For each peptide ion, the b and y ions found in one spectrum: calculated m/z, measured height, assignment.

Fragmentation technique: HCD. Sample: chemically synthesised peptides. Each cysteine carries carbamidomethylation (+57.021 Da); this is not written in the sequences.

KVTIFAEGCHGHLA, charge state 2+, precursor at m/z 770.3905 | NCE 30
203.139	47	y2
228.171	234	b2
329.218	219	b3
340.198	172	y3
397.219	172	y4
442.302	187	b4
534.278	234	y5
549.743	203	y10++
589.371	109	b5
600.795	62	b11++
656.809	328	y12++
660.408	62	b6
669.325	608	b12++
706.343	62	y13++
725.867	328	b13++
751.330	484	y7
789.451	62	b7
880.373	359	y8
951.410	640	y9
1006.503	47	b9
1098.479	999	y10
1143.562	94	b10
1200.583	94	b11
1211.563	250	y11
1312.610	421	y12
1411.679	109	y13

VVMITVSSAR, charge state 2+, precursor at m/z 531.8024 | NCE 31
175.119	40	y1
199.144	709	b2
246.156	10	y2
330.185	270	b3
333.188	50	y3
367.214	10	y7++
420.220	210	y4
432.734	20	y8++
443.269	20	b4
519.289	230	y5
544.316	10	b5
620.336	999	y6
733.420	450	y7
864.461	869	y8
963.529	50	y9

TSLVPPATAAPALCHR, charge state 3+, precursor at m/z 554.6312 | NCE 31
175.119	30	y1
189.087	60	b2
302.171	130	b3
377.195	60	y6++
401.239	30	b4
472.209	30	y3
534.274	20	y10++
582.801	80	y11++
585.293	20	y4
631.327	999	y12++
656.330	30	y5
753.382	230	y6
824.420	50	y7
895.457	40	y8
996.504	30	y9
1067.542	30	y10
1164.594	60	y11

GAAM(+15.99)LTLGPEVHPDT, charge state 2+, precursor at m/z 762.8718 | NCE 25
129.066	10	b2
200.103	100	b3
332.145	110	y3
347.138	240	b4
460.222	230	b5
469.204	130	y4
533.264	50	y10++
561.270	210	b6
568.273	50	y5
663.324	90	y12++
674.354	230	b7
698.842	60	y13++
731.376	180	b8
794.368	360	y7
851.389	999	y8
964.473	410	y9
1056.539	20	b11
1065.521	450	y10
1178.605	190	y11
1193.598	40	b12
1325.641	20	y12

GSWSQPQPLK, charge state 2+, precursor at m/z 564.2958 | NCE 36
145.061	50	b2
147.113	190	y1
260.197	70	y2
331.140	30	b3
357.250	999	y3
418.172	40	b4
485.308	30	y4
582.361	669	y5
710.420	20	y6
797.452	340	y7
983.531	40	y8